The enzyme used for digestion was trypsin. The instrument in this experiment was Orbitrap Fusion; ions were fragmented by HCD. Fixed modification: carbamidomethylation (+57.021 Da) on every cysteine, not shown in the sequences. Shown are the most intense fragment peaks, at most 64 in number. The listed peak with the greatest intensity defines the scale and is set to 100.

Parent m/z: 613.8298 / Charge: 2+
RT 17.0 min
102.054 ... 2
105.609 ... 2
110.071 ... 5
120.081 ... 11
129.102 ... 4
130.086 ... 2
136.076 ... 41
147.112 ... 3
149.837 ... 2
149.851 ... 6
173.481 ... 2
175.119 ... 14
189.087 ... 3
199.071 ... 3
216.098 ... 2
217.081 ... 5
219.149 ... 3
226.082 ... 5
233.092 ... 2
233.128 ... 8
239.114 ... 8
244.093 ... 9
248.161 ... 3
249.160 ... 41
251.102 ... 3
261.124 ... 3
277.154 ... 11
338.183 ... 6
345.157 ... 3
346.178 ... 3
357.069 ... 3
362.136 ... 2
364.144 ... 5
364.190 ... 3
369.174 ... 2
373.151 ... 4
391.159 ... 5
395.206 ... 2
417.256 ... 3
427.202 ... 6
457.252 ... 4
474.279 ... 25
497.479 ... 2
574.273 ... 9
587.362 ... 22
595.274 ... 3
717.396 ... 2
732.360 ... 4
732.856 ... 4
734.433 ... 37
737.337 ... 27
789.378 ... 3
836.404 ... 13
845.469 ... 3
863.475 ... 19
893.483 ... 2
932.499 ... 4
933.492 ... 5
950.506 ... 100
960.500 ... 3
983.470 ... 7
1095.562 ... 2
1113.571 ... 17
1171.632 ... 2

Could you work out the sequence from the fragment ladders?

With a charge of 2+, the precursor at m/z 613.8298 amounts to 1225.645 Da as a neutral molecule.

y series, C-terminal end first, starting from the mass of water plus a proton (19.018):
y1 175.119: +156.101 = R
y(n) 417.256: +242.137 = a gap consistent with E + L/I, or K + N
y(n) 474.279: +57.023 = G
y(n) 587.362: +113.083 = L/I
y(n) 734.433: +147.071 = F
y(n) 863.475: +129.042 = E
y(n) 950.506: +87.031 = S
y(n) 1113.571: +163.065 = Y
From the final y ion to the whole peptide (MH+): 113.08 = L/I

The b ions, taken from the N-terminus, build up from a proton (1.007):
b2 277.154: +276.147 = a gap consistent with L/I + Y
b3 364.190: +87.036 = S

These steps get as far as LYSEFLG[gap 242.137]R, leaving the gaps open. Read L as L or I.

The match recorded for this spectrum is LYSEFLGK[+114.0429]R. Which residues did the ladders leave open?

- K[+114.0429]: calculated 242.138, observed 242.137
The whole peptide comes to 1225.646 Da, against 1225.645 measured.

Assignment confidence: 99%
Assigned peaks: 102.054 -> Imm-E, 120.081 -> Imm-F, 136.076 -> Imm-Y, 175.119 -> y1, 189.087 -> internal SE-CO, 199.071 -> internal SE-H2O, 217.081 -> internal SE, 233.092 -> internal YS-H2O, 249.160 -> a2, 251.102 -> internal YS, 277.154 -> b2, 346.178 -> b3-H2O, 364.190 -> b3, 417.256 -> y2, 457.252 -> y3-NH3, 474.279 -> y3, 587.362 -> y4, 734.433 -> y5, 845.469 -> y6-H2O, 863.475 -> y6, 932.499 -> y7-H2O, 950.506 -> y7, 1095.562 -> y8-H2O, 1113.571 -> y8